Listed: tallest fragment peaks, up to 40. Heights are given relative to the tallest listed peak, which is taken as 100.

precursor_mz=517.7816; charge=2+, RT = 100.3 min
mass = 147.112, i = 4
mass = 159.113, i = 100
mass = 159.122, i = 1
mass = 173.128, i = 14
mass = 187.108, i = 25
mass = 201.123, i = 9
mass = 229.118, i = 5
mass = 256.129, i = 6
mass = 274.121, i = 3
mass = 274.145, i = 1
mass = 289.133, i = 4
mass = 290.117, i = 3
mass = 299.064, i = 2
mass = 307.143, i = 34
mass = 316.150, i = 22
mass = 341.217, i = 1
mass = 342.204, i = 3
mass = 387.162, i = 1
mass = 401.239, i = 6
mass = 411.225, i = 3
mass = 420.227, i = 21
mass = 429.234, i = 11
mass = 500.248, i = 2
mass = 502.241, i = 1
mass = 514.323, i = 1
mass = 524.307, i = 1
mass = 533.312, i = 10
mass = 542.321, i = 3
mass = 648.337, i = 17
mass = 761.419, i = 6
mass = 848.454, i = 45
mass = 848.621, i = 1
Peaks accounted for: 159.113: a2, 848.454: y7, 307.143: y2, 187.108: b2, 316.150: SLD internal, 420.227: y3, 648.337: y5, 173.128: SL-CO internal, 429.234: SLDI internal, 533.312: y4, 201.123: SL internal, 761.419: y6, 256.129: b3-H2O, 229.118: LD internal, 147.112: y1, 289.133: y2-H2O, 342.204: LDI internal, 274.121: LC(cam) internal, 290.117: y2-NH3
Shortlist:
1. SVSLDILC(cam)K | 0.99
Modifications: carbamidomethylation on C8 | Elemental formula: C44H79N11O15S | Calculated mass: 1033.5478 Da | Mass error: +0.8 ppm | Share of listed intensity explained: 93% | Cleavages seen: 7 of 8 | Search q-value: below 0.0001 | Protein match: HD family phosphohydrolase (B9G79_07580, A0A1Z3N7M0) | Protein positions: 187-195 | Species: Bdellovibrio bacteriovorus | Measured neutral mass: 1033.549 Da

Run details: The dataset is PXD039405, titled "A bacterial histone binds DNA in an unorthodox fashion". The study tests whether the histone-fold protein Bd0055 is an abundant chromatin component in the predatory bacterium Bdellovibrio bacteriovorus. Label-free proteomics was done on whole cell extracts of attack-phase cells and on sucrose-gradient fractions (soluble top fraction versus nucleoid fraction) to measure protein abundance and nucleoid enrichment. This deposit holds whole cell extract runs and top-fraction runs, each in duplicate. Conditions of this sample: organism: Bdellovibrio bacteriovorus; material: cells; extract: whole cell extract; method: Q Exactive, HCD, 120 min gradient. Proteins were subjected to digestion with trypsin. Which fragmentation method? HCD.